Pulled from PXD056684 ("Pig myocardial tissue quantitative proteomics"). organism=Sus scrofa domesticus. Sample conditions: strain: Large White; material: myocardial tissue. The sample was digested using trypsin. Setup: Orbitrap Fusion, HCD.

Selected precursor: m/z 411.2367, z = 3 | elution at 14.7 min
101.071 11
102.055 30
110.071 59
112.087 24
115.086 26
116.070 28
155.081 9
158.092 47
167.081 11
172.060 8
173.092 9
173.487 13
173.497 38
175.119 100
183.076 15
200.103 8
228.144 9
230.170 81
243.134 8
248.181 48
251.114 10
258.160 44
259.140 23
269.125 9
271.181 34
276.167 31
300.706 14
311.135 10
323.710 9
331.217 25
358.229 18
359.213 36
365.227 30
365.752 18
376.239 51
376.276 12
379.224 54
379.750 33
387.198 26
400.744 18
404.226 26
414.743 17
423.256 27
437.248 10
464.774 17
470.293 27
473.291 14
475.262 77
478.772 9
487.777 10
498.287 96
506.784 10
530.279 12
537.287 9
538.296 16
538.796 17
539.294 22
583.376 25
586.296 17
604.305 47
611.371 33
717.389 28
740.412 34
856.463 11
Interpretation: [TMT6plex]-ERLEAQTR 0.99
PTMs: a TMT 6/10/11-plex tag on the N-terminus
Mass error: -0.1 ppm
Precursor neutral mass: 1230.688 Da
Residues the ladder does not order: none
Ion assignments:
- y(1), 175.119
- b(2)-NH3, 498.287
- tag ion, 230.170
- y(4), 475.262
- b(4)++, 379.224
- y(1)-NH3, 158.092
- y(5), 604.305
- b(2)++, 258.160
- b(1), 359.213
- b(4)-NH3, 740.412
- b(3)-NH3, 611.371
- y(2), 276.167
- imm E, 102.055
- y(6), 717.389
- y(3)-NH3, 387.198
- y(3), 404.226
- a(1), 331.217
- imm R-NH3, 112.087
- y(2)-NH3, 259.140
- y(5)-H2O, 586.296
- b(5)++, 414.743
- imm Q, 101.071
- y(7)-NH3, 856.463
- y(7)++, 437.248
- b(6)++, 478.772
- int LE, 243.134
- int AQ, 200.103